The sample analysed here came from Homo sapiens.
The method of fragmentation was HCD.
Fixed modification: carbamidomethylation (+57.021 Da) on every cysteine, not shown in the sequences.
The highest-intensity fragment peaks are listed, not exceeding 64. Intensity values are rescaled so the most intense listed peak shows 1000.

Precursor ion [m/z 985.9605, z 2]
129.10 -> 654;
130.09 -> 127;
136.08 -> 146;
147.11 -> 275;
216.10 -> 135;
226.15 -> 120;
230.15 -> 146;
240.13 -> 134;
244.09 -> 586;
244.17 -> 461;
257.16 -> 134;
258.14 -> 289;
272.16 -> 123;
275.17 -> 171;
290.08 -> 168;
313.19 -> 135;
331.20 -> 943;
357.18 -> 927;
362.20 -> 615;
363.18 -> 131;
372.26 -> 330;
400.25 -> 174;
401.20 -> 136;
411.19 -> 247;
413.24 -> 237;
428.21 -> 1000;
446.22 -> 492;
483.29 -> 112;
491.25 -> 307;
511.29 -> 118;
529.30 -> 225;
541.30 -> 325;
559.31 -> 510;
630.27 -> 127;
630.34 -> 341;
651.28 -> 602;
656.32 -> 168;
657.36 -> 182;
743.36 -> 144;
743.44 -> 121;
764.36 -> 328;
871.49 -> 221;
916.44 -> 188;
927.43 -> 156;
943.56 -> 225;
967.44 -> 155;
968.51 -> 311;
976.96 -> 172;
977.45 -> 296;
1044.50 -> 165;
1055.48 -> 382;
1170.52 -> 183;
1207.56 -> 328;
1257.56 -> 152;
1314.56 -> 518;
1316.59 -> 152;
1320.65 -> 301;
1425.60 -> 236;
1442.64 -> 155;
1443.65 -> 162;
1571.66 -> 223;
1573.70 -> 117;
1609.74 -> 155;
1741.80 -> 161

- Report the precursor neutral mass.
  Mass (neutral) 1969.906 Da, computed as (m/z − 1.00728) × 2.

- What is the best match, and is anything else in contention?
  KTGIEQGSDAGYLCESQK (prob. 0.99)

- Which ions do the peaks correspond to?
  129.10 y1-H2O+; 130.09 y1-NH3+; 136.08 Imm-Y; 147.11 y1+; 216.10 internal SQ; 230.15 b2+; 244.09 internal DAG; 257.16 y2-H2O+; 258.14 y2-NH3+; 272.16 internal TGI; 275.17 y2+; 290.08 internal CE; 362.20 y3+; 372.26 a4+; 400.25 b4+; 401.20 internal TGIE; 428.21 internal GIEQ; 491.25 y4+; 511.29 b5-H2O+; 529.30 b5+; 651.28 y5+; 657.36 b6+; 764.36 y6+; 916.44 b9+; 927.43 y7+; 976.96 precursor-H2O++; 977.45 precursor-NH3++; 1044.50 b11+; 1055.48 y9+; 1170.52 y10+; 1207.56 b12+; 1314.56 y12+; 1320.65 b13+; 1425.60 y13-NH3+; 1571.66 y14+

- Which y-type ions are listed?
  y1, y2, y3, y4, y5, y6, y7, y9, y10, y12 and y14.

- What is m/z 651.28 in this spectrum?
  The ion at m/z 651.28 is y5+, corresponding to the last 5 residues (CESQK), charge 1+.

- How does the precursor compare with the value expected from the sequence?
  Theoretical m/z = 985.9598, thus error = +0.7 ppm.